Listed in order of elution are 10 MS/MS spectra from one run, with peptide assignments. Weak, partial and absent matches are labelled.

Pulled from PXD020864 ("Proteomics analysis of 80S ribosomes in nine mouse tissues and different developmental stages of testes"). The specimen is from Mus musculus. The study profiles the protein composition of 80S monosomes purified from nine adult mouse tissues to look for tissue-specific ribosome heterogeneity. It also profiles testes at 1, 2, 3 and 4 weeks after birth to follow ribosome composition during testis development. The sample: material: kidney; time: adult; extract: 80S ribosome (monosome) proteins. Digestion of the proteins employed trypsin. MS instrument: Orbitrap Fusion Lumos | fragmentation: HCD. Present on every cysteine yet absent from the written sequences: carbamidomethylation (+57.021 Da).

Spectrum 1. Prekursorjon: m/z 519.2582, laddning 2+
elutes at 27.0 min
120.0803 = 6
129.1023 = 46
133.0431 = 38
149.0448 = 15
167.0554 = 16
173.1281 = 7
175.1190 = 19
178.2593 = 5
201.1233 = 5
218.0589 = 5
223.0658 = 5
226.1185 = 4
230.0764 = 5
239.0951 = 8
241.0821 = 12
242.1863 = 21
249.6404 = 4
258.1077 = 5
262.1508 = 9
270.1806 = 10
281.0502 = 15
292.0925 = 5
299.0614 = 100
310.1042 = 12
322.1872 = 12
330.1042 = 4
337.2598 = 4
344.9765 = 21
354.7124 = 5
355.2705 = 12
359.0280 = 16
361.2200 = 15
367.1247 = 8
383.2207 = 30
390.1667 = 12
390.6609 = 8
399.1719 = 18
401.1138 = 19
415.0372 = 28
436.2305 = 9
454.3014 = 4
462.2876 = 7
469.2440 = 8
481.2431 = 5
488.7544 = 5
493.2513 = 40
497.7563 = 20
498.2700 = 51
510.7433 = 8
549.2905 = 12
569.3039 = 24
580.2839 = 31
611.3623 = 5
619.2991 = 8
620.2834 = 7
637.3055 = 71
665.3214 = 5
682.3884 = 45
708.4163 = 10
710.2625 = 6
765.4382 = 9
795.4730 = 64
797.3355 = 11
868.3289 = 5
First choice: (carb)-GGDGPLHVSR [fair]
Ions assigned: 175.1190 [y1], 262.1508 [y2], 330.1042 [b4], 354.7124 [y6 2+], 361.2200 [y3], 383.2207 [y7 2+], 469.2440 [y9 2+], 510.7433 [precursor-NH3 2+], 611.3623 [y5], 708.4163 [y6], 765.4382 [y7]

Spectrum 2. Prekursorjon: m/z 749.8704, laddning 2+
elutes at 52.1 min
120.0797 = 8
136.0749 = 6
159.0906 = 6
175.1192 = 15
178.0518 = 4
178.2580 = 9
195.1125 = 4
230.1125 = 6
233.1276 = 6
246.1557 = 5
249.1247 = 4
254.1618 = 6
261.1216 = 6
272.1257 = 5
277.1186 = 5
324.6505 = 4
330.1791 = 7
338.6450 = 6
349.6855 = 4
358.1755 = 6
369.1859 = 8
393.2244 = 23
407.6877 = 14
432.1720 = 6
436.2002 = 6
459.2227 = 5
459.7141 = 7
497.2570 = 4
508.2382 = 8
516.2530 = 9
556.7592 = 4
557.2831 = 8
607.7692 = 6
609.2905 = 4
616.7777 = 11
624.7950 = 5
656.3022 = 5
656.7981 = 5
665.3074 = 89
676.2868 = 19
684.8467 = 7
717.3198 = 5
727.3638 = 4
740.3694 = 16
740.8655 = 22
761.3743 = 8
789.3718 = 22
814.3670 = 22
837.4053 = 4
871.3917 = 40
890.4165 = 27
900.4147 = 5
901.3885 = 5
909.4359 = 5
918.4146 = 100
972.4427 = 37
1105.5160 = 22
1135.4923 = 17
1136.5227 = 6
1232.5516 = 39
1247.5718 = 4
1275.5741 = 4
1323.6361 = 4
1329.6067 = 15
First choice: EFVEREVTDFAR via the M+1 peak [firm]
Molecular formula: C66H100N18O22
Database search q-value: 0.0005
Species: Mus musculus
Order not shown by the fragments: V3-E4, E6-V7, T8-D9
Ions assigned: 120.0797 [imm. F], 175.1192 [y1], 246.1557 [y2], 249.1247 [a2], 277.1186 [b2], 358.1755 [b3-H2O], 393.2244 [y3], 497.2570 [y8 2+], 609.2905 [y5], 684.8467 [y11 2+], 740.3694 [precursor-H2O 2+], 740.8655 [precursor-NH3 2+], 837.4053 [y7], 1105.5160 [b9], 1323.6361 [b11]

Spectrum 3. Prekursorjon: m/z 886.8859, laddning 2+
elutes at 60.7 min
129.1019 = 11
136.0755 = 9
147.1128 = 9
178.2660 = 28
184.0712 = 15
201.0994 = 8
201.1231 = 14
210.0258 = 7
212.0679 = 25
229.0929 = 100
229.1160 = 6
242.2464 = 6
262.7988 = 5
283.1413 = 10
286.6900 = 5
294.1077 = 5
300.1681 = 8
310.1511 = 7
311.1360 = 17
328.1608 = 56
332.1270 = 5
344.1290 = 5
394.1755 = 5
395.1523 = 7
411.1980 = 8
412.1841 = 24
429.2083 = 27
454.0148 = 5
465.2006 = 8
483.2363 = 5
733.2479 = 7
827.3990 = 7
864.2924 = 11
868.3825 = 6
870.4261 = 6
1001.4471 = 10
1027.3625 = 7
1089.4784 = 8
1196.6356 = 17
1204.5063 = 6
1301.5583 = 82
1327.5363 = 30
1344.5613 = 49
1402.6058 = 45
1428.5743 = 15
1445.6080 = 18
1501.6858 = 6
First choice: no confident match

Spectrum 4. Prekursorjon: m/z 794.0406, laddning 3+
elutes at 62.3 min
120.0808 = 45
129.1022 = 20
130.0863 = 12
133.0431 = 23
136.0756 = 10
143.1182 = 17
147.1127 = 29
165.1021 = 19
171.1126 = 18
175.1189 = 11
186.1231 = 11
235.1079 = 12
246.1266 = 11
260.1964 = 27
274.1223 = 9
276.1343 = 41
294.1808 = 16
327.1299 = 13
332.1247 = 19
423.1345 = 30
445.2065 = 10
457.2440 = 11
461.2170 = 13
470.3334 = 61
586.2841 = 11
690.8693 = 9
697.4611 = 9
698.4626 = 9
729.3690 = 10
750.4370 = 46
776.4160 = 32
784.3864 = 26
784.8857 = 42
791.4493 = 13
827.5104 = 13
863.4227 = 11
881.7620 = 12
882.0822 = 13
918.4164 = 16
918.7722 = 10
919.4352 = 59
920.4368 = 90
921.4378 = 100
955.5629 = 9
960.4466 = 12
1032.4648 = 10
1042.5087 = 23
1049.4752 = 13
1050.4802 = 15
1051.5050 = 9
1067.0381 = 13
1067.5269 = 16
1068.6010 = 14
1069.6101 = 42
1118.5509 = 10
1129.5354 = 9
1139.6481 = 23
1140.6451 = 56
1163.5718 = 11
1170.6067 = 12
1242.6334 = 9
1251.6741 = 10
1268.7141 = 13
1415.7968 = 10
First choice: GPNTSFSFSNYHANSRYRFK [speculative] / SCTLTFLGSTATPDDPYEVKR and a sodium ion in place of a proton (+21.982 Da), position not fixed by the fragments [speculative]
Ions assigned (best match): 120.0808 [imm. F], 129.1022 [y1-H2O], 130.0863 [y1-NH3], 136.0756 [imm. Y], 147.1127 [y1], 294.1808 [y2]

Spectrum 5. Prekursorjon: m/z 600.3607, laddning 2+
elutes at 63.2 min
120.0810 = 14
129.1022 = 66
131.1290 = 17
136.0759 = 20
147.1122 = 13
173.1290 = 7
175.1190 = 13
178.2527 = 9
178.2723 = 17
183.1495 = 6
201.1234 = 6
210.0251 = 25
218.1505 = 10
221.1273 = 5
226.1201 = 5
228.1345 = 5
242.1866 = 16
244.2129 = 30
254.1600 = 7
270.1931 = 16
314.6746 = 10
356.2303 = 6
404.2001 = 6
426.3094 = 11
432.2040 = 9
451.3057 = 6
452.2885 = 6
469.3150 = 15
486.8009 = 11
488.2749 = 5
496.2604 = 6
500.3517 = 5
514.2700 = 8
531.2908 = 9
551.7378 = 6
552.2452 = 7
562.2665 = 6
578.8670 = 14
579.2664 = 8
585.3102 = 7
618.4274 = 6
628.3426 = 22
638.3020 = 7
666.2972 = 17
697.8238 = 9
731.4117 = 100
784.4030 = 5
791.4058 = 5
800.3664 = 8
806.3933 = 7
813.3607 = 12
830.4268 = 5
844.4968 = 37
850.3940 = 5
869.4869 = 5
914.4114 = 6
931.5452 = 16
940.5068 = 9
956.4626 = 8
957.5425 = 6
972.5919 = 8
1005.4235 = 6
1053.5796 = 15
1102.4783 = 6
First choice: (carb)-ALKIPAMTIAK [good]
Molecular formula: C54H98N14O14S
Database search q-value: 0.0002
Species: Mus musculus
Order not shown by the fragments: A1-L2, P5-T8
Ions assigned: 129.1022 [y1-H2O], 147.1122 [y1], 201.1234 [y2-NH3], 218.1505 [y2], 228.1345 [b2], 356.2303 [b3], 451.3057 [b4-H2O], 452.2885 [b4-NH3], 469.3150 [b4], 486.8009 [y9 2+], 514.2700 [PAMTI internal], 585.3102 [PAMTIA internal], 731.4117 [y7], 844.4968 [y8], 869.4869 [b8], 972.5919 [y9]

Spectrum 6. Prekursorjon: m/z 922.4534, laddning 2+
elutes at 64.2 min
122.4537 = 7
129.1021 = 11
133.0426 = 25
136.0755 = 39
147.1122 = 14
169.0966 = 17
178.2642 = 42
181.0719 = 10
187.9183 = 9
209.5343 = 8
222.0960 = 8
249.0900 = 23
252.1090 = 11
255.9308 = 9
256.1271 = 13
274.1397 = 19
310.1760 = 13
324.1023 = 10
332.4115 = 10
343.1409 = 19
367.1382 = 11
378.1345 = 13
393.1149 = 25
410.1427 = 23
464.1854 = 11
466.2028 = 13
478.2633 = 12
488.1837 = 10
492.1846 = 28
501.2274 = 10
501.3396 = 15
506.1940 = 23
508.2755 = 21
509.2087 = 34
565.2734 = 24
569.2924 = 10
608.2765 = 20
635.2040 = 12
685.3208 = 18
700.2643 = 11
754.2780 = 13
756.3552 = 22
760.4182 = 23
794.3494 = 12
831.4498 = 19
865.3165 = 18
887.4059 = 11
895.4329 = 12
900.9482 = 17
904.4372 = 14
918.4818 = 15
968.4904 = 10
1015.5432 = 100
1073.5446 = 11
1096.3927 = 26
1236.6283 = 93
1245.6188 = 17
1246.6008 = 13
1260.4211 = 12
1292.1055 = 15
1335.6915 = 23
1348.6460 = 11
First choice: (carb)-HNDVVPTMAQGVIEYK [speculative] / (carb)-HNDVVPTMAQGVLEYK [speculative]
Ions assigned (best match): 129.1021 [y1-H2O], 136.0755 [imm. Y], 147.1122 [y1], 181.0719 [b1], 310.1760 [y2], 393.1149 [b3-NH3], 410.1427 [b3], 492.1846 [b4-NH3], 509.2087 [b4], 608.2765 [b5], 1236.6283 [y11], 1335.6915 [y12]

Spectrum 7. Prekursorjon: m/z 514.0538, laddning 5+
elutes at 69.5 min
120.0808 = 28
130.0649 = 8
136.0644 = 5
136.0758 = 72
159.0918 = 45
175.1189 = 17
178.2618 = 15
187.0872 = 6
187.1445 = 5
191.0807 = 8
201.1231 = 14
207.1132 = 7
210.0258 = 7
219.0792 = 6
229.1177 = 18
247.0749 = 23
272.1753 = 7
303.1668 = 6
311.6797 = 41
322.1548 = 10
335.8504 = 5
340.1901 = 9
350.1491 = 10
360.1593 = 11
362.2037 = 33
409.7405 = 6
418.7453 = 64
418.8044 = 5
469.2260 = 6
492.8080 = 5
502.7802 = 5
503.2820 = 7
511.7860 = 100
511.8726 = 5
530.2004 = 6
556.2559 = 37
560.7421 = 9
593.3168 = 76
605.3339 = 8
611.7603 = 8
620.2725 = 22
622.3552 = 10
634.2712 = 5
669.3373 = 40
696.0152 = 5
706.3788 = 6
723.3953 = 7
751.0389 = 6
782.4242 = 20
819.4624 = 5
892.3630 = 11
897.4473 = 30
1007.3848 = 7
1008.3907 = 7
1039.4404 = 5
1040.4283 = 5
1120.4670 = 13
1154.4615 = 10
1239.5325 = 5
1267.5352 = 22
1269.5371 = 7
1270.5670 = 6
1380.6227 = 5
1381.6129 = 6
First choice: IDSFQYHNDFIYWLTPHGRR via the M+1 peak [good]
Molecular formula: C120H165N33O31
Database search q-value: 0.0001
Species: Mus musculus
Order not shown by the fragments: I1-D2, S3-D9, P16-R19
Ions assigned: 120.0808 [imm. F], 136.0758 [imm. Y], 159.0918 [imm. W], 175.1189 [y1], 201.1231 [a2], 229.1177 [b2], 303.1668 [y5-NH3 2+], 311.6797 [y5 2+], 322.1548 [YW-CO internal], 350.1491 [YW internal], 362.2037 [y6 2+], 409.7405 [y7-H2O 2+], 418.7453 [y7 2+], 502.7802 [y8-H2O 2+], 503.2820 [y8-H2O 2+ M+1], 511.7860 [y8 2+], 530.2004 [YHND internal], 560.7421 [b9 2+], 593.3168 [y9 2+], 622.3552 [y5], 634.2712 [b10 2+], 706.3788 [y6-NH3], 723.3953 [y6], 819.4624 [y7-NH3], 897.4473 [y14-H2O 2+], 1120.4670 [b9], 1267.5352 [b10], 1380.6227 [b11]

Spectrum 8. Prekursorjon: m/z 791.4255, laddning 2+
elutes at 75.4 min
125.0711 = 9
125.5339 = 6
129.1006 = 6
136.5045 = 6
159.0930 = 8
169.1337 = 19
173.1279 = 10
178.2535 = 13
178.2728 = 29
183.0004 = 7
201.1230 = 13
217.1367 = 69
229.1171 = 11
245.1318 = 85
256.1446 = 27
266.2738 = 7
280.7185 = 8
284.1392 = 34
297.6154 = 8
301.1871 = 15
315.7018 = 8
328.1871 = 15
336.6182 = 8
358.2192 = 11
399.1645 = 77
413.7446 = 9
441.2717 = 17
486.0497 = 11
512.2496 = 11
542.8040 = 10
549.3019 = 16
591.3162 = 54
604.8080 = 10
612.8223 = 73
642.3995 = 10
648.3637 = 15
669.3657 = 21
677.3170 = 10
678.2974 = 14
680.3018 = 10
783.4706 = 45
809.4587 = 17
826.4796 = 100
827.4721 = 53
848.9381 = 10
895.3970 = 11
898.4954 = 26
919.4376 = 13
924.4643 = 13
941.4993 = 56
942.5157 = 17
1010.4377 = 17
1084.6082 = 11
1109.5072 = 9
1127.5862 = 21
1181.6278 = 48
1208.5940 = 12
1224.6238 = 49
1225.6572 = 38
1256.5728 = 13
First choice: IMLPWDPSGK(carb)IGPK [good]
Molecular formula: C73H116N18O19S
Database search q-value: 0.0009
Species: Mus musculus
Order not shown by the fragments: I1-M2, P7-S8, G9-I11, G12-K14
Ions assigned: 159.0930 [imm. W], 217.1367 [a2], 245.1318 [b2], 256.1446 [PW-CO internal], 284.1392 [PW internal], 301.1871 [y3], 358.2192 [b3], 399.1645 [PWD internal], 413.7446 [y8 2+], 512.2496 [LPWD internal], 612.8223 [y11 2+], 642.3995 [y6], 669.3657 [y12 2+], 809.4587 [y8-NH3], 826.4796 [y8], 941.4993 [y9], 1127.5862 [y10]

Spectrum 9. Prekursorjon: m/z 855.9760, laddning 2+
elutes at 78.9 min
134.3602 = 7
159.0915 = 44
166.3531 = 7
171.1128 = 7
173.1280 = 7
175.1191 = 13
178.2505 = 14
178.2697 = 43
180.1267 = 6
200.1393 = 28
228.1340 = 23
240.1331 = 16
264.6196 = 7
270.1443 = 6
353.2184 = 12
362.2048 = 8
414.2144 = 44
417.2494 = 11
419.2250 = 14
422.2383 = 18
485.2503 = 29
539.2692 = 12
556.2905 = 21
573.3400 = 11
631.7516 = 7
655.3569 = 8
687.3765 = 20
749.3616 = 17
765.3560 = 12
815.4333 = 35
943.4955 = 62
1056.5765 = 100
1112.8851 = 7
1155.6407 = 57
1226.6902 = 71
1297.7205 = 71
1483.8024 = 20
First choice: NLWAAVLQQNGVLER [good]
Molecular formula: C76H123N23O22
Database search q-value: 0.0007
Species: Mus musculus
Order not shown by the fragments: N1-L2, G11-V12, L13-E14
Ions assigned: 159.0915 [imm. W], 171.1128 [AV internal], 175.1191 [y1], 200.1393 [a2], 228.1340 [b2], 414.2144 [b3], 417.2494 [y3], 485.2503 [b4], 539.2692 [b5-NH3], 556.2905 [b5], 573.3400 [y5], 655.3569 [b6], 687.3765 [y6], 815.4333 [y7], 943.4955 [y8], 1056.5765 [y9], 1155.6407 [y10], 1226.6902 [y11], 1297.7205 [y12], 1483.8024 [y13]

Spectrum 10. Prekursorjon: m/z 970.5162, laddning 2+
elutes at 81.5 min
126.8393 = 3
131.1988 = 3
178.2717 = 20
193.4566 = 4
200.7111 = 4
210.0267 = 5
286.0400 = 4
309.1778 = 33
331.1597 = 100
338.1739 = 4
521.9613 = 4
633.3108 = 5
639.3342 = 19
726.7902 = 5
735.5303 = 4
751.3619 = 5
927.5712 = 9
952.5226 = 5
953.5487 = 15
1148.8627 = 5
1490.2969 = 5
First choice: VQRLQGSALQQPFHSSR via the M+1 peak [tentative]
Ions assigned: 633.3108 [y5], 953.5487 [b9]